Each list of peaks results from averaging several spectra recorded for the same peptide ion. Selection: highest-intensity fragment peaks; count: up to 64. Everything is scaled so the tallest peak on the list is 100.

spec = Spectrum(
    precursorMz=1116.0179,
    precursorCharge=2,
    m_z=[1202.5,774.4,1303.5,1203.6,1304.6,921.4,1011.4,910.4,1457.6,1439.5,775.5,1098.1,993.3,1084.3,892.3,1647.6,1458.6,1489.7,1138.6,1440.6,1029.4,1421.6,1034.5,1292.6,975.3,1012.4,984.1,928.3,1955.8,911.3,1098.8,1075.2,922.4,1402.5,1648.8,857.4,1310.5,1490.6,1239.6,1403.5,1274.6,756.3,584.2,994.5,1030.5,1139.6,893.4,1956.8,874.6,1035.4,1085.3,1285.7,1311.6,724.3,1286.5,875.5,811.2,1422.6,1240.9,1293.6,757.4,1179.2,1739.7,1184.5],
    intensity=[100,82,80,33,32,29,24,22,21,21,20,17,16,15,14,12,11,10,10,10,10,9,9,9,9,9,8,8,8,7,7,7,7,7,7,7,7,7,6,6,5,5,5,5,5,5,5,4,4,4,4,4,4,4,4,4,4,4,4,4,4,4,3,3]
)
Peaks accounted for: {"y7": 774.4, "y8": 921.4, "y9": 1034.5, "y11": 1202.5, "y12": 1303.5, "y14": 1489.7, "y16": 1647.6, "y19²⁺": 984.1, "b5": 584.2, "b9": 928.3, "b10": 1029.4, "b13": 1310.5, "b14": 1457.6, "b17": 1739.7, "b19": 1955.8, "y7-H2O": 756.3, "y11-H2O": 1184.5, "y12-H2O": 1285.7, "b7-H2O": 724.3, "b8-H2O": 811.2, "b10-H2O": 1011.4, "b13-H2O": 1292.6, "b14-H2O": 1439.5, "b9-H2O or y18²⁺": 910.4, "y7 13C": 775.5, "y8 13C": 922.4, "b10-H2O 13C": 1012.4, "b10 13C": 1030.5, "y9 13C": 1035.4, "y11 13C": 1203.6, "y12 13C": 1304.6, "b13 13C": 1311.6, "b14-H2O 13C": 1440.6, "b14 13C": 1458.6, "y14 13C": 1490.6, "b19 13C": 1956.8}
Interpretation: YTFGDGTSVTPALM(+15.99)PANTDTR
Assignment confidence: 0.99
Formula: C95H147N25O35S
Theoretical neutral mass: 2230.0212 Da
Explained intensity: 76%
Backbone bonds with an ion: 10 of 20
Organism: Schizosaccharomyces pombe
Residues whose order the peaks leave open: Y1-T2, F3-D5, G6-T7, S8-V9, P11-A12, P15-N17, T18-D19, T20-R21

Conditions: Species sampled: Schizosaccharomyces pombe. Dissociation method: CID. The fragment scans are low resolution (about ±0.5 m/z).